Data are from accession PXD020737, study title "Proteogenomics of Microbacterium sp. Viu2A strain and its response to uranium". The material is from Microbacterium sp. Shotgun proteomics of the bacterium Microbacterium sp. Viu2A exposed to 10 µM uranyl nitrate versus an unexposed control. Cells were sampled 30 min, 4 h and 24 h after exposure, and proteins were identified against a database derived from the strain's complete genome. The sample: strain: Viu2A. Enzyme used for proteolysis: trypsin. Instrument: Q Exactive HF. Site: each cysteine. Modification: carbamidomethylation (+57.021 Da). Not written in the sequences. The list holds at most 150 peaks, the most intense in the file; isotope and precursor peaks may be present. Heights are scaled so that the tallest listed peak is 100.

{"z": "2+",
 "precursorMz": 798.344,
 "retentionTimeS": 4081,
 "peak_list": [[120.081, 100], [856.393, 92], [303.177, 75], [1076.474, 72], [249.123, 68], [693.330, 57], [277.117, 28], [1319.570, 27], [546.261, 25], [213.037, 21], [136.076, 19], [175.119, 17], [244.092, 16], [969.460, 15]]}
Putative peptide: FEDQGYYFAGDGAR, probability 99%
Modifications: none
Formula: C72H94N18O24
Calculated monoisotopic mass: 1594.6688 Da
Share of listed intensity explained: 94%
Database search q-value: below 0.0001
Precursor neutral mass: 1594.673 Da
Residues whose order the peaks leave open: F1-E2, D3-Q4, G5-Y6, A9-D11, G12-A13
Peak identities: 175.119 y1; 303.177 y3; 546.261 y6; 693.330 y7; 856.393 y8; 1076.474 y10; 1319.570 y12; 277.117 b2; 249.123 a2; 244.092 DQ internal; 120.081 imm(F); 136.076 imm(Y)